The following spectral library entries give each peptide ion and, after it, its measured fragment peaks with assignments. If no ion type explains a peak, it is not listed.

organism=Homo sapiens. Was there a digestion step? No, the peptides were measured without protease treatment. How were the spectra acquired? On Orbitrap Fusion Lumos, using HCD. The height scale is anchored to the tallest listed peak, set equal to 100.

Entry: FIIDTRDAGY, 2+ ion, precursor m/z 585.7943
120.081/27.4 immonium F
136.076/7.4 immonium Y
182.081/7.2 y1
229.118/2.1 internal ID
233.165/71.4 a2
239.102/3.1 y2
261.160/22.7 b2
682.316/52.9 y6
797.343/43.0 y7
861.450/1.9 b7
892.415/3.4 y8-H2O
910.427/100.0 y8
932.485/2.2 b8
989.508/3.6 b9
1023.511/7.8 y9
Assignment confidence: very strong, 99%

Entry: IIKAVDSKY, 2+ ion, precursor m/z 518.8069
136.076/30.8 immonium Y
182.081/49.9 y1
199.181/75.8 a2
227.175/21.6 b2
397.208/37.8 y3
405.721/55.1 y7++
414.234/18.2 internal KAVD
462.264/20.2 y8++
682.341/50.3 y6
810.436/100.0 y7
Assignment confidence: very strong, 99%

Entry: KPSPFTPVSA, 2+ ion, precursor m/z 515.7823
120.081/10.9 immonium F
159.077/7.8 y2-H2O
169.134/13.9 internal PV-CO
177.087/80.1 y2
197.128/20.9 internal PV
226.155/7.3 b2
284.160/10.1 internal PVS
320.676/6.6 b6-H2O++
369.203/10.1 b7-H2O++
373.207/15.1 y4
378.208/8.1 b7++
640.345/32.3 b6-H2O
658.356/75.8 b6
826.482/18.4 a8
836.465/7.4 b8-H2O
854.477/100.0 b8
941.507/9.5 b9
Assignment confidence: very strong, 99%

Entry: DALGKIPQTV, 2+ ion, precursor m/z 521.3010
118.086/22.3 y1
157.134/83.5 internal AL-CO
159.076/72.8 a2
185.129/34.6 internal AL
186.124/12.0 internal GK
187.071/65.4 b2
219.134/50.2 y2
226.119/29.1 internal PQ
300.156/15.9 b3
327.166/11.0 internal PQT
329.182/14.0 y3-H2O
357.177/11.1 b4
412.292/17.7 internal LGKI
426.235/30.4 y4-H2O
427.214/11.0 y4-NH3
444.245/100.0 y4
485.272/12.6 b5
580.345/14.7 b6-H2O
598.356/47.3 b6
724.436/19.9 y7-H2O
742.446/80.9 y7
823.469/29.5 b8
855.530/32.5 y8
Assignment confidence: very strong, 99%